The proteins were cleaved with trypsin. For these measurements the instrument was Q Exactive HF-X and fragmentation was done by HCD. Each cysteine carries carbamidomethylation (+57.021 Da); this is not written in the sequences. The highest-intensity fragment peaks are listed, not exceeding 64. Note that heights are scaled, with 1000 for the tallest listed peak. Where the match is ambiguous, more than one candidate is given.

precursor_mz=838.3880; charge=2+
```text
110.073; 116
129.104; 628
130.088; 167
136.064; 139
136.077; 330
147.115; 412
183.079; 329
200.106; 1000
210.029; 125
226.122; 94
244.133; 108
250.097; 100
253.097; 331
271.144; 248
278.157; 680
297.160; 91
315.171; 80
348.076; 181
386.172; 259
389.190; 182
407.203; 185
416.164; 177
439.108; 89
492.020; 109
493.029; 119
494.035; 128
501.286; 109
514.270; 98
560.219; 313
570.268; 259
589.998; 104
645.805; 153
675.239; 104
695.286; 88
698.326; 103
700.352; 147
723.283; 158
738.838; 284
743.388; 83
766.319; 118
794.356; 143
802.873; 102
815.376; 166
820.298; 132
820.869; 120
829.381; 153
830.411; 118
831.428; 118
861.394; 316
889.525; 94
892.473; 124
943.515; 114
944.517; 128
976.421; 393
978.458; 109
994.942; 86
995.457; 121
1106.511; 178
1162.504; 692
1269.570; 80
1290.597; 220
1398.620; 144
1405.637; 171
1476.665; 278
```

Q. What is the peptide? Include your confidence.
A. AQADKWDYQYEMK
Conf.: very high
Competing matches: n/a

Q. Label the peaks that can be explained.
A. 147.115 y1+; 278.157 y2+; 407.203 y3+; 570.268 y4+; 698.326 y5+; 861.394 y6+; 976.421 y7+; 1162.504 y8+; 1290.597 y9+; 645.805 y9++; 1405.637 y10+; 1476.665 y11+; 738.838 y11++; 802.873 y12++; 200.106 b2+; 271.144 b3+; 386.172 b4+; 514.270 b5+; 700.352 b6+; 815.376 b7+; 1106.511 b9+; 1269.570 b10+; 1398.620 b11+; 129.104 y1-H2O+; 130.088 y1-NH3+; 389.190 y3-H2O+; 794.356 y12-NH3++; 183.079 b2-NH3+; 829.381 precursor-H2O++; 244.133 int DK; 315.171 int ADK; 136.077 immonium Y